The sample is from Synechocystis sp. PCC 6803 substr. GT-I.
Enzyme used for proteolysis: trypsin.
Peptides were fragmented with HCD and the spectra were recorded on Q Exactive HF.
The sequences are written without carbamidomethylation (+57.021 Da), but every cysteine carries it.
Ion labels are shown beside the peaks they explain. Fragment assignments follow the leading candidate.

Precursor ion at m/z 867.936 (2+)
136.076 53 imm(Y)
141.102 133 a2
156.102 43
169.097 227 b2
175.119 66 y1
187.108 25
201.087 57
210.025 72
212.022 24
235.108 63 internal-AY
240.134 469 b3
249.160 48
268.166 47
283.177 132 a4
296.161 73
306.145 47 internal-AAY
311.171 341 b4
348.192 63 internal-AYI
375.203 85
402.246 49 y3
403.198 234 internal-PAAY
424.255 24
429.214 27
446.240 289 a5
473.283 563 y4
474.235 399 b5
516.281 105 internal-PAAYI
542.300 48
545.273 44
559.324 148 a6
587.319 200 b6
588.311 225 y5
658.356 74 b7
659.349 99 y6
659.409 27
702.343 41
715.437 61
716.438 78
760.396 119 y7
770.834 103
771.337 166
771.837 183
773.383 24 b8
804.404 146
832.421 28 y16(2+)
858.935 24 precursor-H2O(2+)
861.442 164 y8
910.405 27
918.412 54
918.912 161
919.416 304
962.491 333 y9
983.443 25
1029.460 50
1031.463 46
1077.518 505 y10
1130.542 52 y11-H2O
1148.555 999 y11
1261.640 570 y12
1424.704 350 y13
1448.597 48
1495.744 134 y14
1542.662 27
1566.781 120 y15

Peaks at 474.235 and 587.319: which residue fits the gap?
They sit 113.084 apart, and that matches leucine or isoleucine (L/I) (residue mass 113.084).

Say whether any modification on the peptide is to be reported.
Yes, the peptide carries deamidation on N13.

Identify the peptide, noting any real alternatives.
APAAYIADTTTAN[Deamidated]AQVR
P(correct): 99%
Other contenders: none found

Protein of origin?
magnesium chelatase (chlH, P73020), residues 1193 to 1209.